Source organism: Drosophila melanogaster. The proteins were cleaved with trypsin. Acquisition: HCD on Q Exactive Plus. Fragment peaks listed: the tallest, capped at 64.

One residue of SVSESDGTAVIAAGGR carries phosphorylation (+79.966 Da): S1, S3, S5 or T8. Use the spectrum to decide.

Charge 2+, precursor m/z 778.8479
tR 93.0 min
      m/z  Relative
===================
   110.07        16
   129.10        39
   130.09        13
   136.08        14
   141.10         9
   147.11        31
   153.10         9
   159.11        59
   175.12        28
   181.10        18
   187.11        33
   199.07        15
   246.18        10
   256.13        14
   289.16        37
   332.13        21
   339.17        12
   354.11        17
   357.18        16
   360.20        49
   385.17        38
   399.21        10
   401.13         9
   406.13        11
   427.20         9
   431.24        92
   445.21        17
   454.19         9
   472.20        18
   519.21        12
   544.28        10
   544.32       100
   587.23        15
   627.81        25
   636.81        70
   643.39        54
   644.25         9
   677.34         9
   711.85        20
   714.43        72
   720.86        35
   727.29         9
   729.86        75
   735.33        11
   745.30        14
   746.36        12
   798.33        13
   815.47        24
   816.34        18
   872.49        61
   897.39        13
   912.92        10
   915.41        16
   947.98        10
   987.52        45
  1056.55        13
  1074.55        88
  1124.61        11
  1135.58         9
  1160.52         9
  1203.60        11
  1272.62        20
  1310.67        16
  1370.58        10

Answer: S3 (SVS[Phospho]ESDGTAVIAAGGR). With the modification on S3 there is a fit to b2 at 187.11 and y15^2+ at 735.33; with it on S1 there is not. The evidence from b3 at 354.11, y12 at 1074.55 and y13 at 1203.60 fits S3 and not S5. Checked against y10 at 872.49, y11 at 987.52 and y12 at 1074.55: S3 fits, no fit for T8.

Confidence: 0.99
Peak annotations: y1 175.12; y3 289.16; y4 360.20; y5 431.24; y6 544.32; y7 643.39; y8 714.43; y9 815.47; y10 872.49; y11 987.52; y12 1074.55; y13 1203.60; y15^2+ 735.33; b2 187.11; b3 354.11; y12-H2O 1056.55; y14-H3PO4 1272.62; y14-H3PO4^2+ 636.81; b3-H3PO4 256.13; b4-H3PO4 385.17; b5-H3PO4 472.20; b6-H3PO4 587.23; b7-H3PO4 644.25; b8-H3PO4 745.30; b9-H3PO4 816.34; b10-H3PO4 915.41; a2 159.11; prec-H3PO4^2+ 729.86